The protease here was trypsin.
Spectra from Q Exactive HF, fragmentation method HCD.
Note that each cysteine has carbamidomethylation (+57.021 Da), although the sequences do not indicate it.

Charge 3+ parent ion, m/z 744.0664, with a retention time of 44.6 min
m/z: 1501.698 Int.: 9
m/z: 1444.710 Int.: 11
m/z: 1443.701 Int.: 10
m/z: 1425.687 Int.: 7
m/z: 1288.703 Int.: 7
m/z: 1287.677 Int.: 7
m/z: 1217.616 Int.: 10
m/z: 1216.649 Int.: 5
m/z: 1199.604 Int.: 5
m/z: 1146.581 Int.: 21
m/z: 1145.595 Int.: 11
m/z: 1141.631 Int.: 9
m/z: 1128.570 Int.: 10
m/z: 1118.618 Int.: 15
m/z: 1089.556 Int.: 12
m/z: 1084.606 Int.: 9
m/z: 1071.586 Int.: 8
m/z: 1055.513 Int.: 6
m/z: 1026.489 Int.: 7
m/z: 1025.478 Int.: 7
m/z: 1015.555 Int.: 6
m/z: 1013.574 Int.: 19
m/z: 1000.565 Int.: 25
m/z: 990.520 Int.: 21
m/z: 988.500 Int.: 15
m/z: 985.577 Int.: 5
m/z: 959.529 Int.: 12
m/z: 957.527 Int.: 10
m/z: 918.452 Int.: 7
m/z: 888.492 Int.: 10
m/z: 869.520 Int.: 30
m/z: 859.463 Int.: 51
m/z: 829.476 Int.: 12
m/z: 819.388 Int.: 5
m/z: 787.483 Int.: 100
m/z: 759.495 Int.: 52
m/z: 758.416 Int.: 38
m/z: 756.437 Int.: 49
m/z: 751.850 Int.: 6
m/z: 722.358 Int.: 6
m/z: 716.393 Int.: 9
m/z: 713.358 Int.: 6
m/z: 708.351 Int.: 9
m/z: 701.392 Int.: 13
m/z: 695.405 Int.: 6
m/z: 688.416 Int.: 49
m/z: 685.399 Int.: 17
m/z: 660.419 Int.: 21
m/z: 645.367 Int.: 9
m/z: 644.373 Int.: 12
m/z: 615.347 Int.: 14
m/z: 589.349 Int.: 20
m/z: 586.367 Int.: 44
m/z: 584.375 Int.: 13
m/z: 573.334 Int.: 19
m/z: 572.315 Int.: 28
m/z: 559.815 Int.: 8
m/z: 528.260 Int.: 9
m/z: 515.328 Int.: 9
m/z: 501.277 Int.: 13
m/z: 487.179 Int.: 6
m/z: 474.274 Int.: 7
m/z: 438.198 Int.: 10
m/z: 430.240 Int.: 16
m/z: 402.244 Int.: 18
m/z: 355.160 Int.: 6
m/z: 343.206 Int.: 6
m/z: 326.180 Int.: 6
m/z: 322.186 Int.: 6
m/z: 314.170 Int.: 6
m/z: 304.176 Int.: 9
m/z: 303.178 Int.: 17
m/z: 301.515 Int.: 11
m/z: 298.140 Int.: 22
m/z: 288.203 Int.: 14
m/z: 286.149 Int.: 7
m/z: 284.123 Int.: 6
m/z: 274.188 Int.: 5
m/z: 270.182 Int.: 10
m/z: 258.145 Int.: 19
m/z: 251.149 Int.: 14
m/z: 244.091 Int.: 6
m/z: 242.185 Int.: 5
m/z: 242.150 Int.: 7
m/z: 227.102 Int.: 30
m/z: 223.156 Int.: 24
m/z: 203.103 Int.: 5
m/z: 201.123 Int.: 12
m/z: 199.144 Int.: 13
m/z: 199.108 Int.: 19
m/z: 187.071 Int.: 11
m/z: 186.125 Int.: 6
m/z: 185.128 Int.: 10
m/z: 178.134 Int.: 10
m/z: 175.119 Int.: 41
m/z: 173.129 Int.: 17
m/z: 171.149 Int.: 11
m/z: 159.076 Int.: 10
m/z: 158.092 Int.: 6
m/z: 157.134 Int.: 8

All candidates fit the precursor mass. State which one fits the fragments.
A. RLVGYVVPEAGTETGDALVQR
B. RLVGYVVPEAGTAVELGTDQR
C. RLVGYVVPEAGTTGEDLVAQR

It's A: RLVGYVVPEAGTETGDALVQR. The b and y ions that match come to 21 for A, 14 for B and 16 for C.

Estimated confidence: 0.99
Peak labels: 157.134 [internal AL-CO] | 158.092 [y1-NH3] | 159.076 [internal GT] | 171.149 [internal VV-CO] | 175.119 [y1] | 185.128 [internal AL] | 187.071 [internal DA] | 199.108 [internal PE-CO] | 199.144 [internal VV] | 227.102 [internal PE] | 244.091 [internal GDA] | 270.182 [internal LVG] | 286.149 [y2-NH3] | 298.140 [internal PEA] | 303.178 [y2] | 355.160 [internal PEAG] | 402.244 [y3] | 430.240 [y8++] | 515.328 [y4] | 572.315 [b5-NH3] | 586.367 [y5] | 589.349 [b5] | 660.419 [a6] | 688.416 [b6] | 701.392 [y6] | 713.358 [y14-H2O++] | 722.358 [y14++] | 758.416 [y7] | 787.483 [b7] | 859.463 [y8] | 985.577 [a9] | 988.500 [y9] | 1013.574 [b9] | 1084.606 [b10] | 1089.556 [y10] | 1128.570 [y11-H2O] | 1141.631 [b11] | 1146.581 [y11] | 1199.604 [y12-H2O] | 1217.616 [y12] | 1425.687 [y14-H2O] | 1443.701 [y14] | 1444.710 [y14 isotope]